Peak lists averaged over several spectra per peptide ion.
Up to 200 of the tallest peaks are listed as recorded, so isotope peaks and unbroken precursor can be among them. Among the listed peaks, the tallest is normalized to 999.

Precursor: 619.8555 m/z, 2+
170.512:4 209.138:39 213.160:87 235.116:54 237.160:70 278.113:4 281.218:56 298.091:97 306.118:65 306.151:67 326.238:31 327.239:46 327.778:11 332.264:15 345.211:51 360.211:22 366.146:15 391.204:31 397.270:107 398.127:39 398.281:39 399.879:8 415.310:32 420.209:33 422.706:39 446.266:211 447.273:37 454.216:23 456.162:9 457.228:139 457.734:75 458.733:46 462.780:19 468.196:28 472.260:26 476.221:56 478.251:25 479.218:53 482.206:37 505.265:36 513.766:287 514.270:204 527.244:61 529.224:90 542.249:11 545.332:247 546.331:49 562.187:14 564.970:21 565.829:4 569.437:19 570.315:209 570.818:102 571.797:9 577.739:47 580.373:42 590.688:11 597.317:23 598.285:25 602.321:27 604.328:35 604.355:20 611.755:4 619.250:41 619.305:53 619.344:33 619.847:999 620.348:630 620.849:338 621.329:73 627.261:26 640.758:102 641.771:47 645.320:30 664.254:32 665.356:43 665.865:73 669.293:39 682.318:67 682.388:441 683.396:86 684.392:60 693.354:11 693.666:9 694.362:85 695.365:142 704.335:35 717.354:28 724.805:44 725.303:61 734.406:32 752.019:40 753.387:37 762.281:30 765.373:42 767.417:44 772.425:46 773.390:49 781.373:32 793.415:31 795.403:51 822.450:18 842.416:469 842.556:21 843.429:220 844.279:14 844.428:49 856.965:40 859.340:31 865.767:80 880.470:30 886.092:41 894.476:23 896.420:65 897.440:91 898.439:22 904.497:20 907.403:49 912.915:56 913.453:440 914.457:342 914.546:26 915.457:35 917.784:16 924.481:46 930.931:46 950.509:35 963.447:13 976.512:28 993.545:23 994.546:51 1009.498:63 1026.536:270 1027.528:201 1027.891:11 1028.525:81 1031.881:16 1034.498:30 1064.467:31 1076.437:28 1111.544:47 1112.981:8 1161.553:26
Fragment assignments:
| m/z | ion |
|---|---|
| 446.266 | y4 |
| 545.332 | y5 +V |
| 682.388 | y6 +H |
| 842.416 | y7 +C(cam) |
| 913.453 | y8 +A |
| 457.228 | y8^2 |
| 1026.536 | y9 +L |
| 513.766 | y9^2 |
| 570.315 | y10^2 +L |
| 213.160 | b2 +VL |
| 326.238 | b3 +L |
| 397.270 | b4 +A |
| 694.362 | b6 +C(cam)H |
| 793.415 | b7 +V |
| 894.476 | b8 +T |
| 993.545 | b9 +V |
| 665.356 | y6-17 |
| 896.420 | y8-17 |
| 1009.498 | y9-17 |
| 505.265 | y9-17^2 |
| 619.847 | parent^2 |
| 298.091 | int. C(cam)H |
| 468.196 | int. AC(cam)HV |
| 482.206 | int. LAC(cam)H |
| 447.273 | y4 13C |
| 457.734 | y8^2 13C |
| 514.270 | y9^2 13C |
| 546.331 | y5 13C |
| 570.818 | y10^2 13C |
| 620.348 | parent^2 13C |
| 620.849 | parent^2 13C2 |
| 683.396 | y6 13C |
| 684.392 | y6 13C2 |
| 843.429 | y7 13C |
| 844.428 | y7 13C2 |
| 914.457 | y8 13C |
| 915.457 | y8 13C2 |
| 1027.528 | y9 13C |
| 1028.525 | y9 13C2 |
Ranked matches:
1. VLLAC(cam)HVTVAR - confident
Calculated monoisotopic mass: 1237.6965 Da; Bond coverage: 9 of 10; Stretches of unproven order: A10-R11

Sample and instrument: The sample was obtained from Zea mays. How were the ions fragmented? By CID.